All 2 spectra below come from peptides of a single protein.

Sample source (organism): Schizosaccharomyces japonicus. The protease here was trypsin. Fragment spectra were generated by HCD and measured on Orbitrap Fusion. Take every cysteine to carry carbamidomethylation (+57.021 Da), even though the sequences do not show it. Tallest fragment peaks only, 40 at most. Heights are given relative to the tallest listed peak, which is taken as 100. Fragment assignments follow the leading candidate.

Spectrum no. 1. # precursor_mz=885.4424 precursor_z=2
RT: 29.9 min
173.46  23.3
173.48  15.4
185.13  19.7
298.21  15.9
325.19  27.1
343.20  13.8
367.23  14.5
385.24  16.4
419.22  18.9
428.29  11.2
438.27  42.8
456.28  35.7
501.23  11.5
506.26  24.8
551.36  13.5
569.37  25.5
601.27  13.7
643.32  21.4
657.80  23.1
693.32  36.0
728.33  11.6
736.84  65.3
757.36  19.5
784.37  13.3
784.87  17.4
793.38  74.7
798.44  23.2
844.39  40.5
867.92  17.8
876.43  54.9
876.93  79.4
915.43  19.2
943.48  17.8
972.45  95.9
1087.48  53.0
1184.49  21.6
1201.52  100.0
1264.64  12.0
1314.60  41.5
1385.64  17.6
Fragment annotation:
  185.13 b2
  298.21 b3
  367.23 b4-H2O
  385.24 b4
  419.22 y4
  428.29 a5
  438.27 b5-H2O
  456.28 b5
  506.26 y5
  551.36 b6-H2O
  569.37 b6
  601.27 y12²⁺
  643.32 y6
  657.80 y13²⁺
  693.32 y14²⁺
  728.33 y15-NH3²⁺
  736.84 y15²⁺
  757.36 y7
  784.37 y16-H2O²⁺
  784.87 y16-NH3²⁺
  793.38 y16²⁺
  798.44 b8
  844.39 y8
  876.43 parent-H2O²⁺
  876.93 parent-NH3²⁺
  915.43 y9
  972.45 y10
  1087.48 y11
  1184.49 y12-NH3
  1201.52 y12
  1264.64 b13
  1314.60 y13
  1385.64 y14
Peptide call: ALLSALNDGASNHSGSQK [99%]

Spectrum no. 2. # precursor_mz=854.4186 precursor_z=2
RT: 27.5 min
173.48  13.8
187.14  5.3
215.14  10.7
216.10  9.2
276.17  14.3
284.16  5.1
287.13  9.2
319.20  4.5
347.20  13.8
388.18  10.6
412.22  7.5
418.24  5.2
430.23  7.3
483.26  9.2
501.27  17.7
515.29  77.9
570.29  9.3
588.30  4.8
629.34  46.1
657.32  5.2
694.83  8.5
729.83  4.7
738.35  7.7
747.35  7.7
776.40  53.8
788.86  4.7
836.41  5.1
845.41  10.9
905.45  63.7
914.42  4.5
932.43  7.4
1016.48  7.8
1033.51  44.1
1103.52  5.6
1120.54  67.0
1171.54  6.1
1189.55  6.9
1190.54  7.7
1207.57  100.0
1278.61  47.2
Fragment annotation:
  187.14 a2
  215.14 b2
  216.10 int(SQ)
  276.17 y2
  284.16 b3-H2O
  287.13 int(SQA)
  347.20 y3
  388.18 int(TSQA)
  412.22 b4-H2O
  418.24 y4
  430.23 b4
  483.26 b5-H2O
  501.27 b5
  515.29 y5
  570.29 b6-H2O
  588.30 b6
  629.34 y6
  657.32 b7-H2O
  694.83 y13-H2O²⁺
  738.35 y14-H2O²⁺
  747.35 y14²⁺
  776.40 y7
  845.41 parent-H2O²⁺
  905.45 y8
  914.42 b9-H2O
  932.43 b9
  1016.48 y9-NH3
  1033.51 y9
  1103.52 y10-NH3
  1120.54 y10
  1189.55 y11-H2O
  1190.54 y11-NH3
  1207.57 y11
  1278.61 y12
Peptide call: LTSQASSQEFNPAATR [99%]

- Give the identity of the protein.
  Fungal protein (pdc1, B6K342).

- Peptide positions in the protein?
  LTSQASSQEFNPAATR (18-33), ALLSALNDGASNHSGSQK (35-52).

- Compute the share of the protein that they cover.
  They cover 34 of 1019 residues (3%).